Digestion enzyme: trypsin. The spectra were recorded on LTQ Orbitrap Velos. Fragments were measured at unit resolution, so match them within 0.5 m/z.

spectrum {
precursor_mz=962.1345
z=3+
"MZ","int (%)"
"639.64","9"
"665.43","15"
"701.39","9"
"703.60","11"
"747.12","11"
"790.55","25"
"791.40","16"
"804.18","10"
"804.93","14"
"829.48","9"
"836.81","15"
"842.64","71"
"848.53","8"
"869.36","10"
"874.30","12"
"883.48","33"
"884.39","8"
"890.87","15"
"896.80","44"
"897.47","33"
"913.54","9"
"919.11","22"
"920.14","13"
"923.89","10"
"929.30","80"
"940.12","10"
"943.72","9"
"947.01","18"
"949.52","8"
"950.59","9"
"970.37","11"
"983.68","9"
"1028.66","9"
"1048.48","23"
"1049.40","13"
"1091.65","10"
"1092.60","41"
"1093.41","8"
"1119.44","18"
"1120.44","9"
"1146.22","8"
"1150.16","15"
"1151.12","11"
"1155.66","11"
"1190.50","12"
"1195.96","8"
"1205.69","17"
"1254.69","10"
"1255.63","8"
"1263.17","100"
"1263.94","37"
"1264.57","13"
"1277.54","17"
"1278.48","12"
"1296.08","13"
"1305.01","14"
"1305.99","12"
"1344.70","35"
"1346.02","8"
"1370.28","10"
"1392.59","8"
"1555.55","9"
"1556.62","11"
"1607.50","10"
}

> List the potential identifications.
1) VPYPEDKYSHIYDSAAEESKVTVEK: secure

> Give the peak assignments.
1263.17 = y22++, 929.30 = y24+++, 842.64 = y22+++, 896.80 = y23+++, 1092.60 = y19++, 1344.70 = y23++, 883.48 = b15++, 790.55 = y7+, 1048.48 = y9+, 919.11 = b16++, 947.01 = y17++, 1119.44 = y10+, 1277.54 = y12+, 791.40 = y7+ 13C, 1150.16 = y20++, 665.43 = b11++, 1305.01 = b23++, 1049.40 = y9+ 13C, 1296.08 = b23-H2O++, 1278.48 = y12+ 13C, 1190.50 = y11+, 874.30 = b15-H2O++, 747.12 = b12++, 1556.62 = y14+ 13C, 1155.66 = b20++, 1091.65 = b19++, 1607.50 = b13+, 639.64 = y12++, 1555.55 = y14+, 701.39 = b6+, 1028.66 = y18++, 1120.44 = y10+ 13C, 913.54 = b24+++, 983.68 = b17++, 829.48 = b7+, 1392.59 = y13+, 1195.96 = b21-H2O++

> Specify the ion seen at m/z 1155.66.
The ion b20++ accounts for m/z 1155.66: the first 20 residues (VPYPEDKYSHIYDSAAEESK), charge 2+.

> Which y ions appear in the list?
y7, y9, y10, y11, y12, y13, y14, y17, y18, y19, y20, y22, y23 and y24.

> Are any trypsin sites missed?
2 (after K7 and K20).

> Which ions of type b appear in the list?
b6, b7, b11, b12, b13, b15, b16, b17, b19, b20, b23 and b24.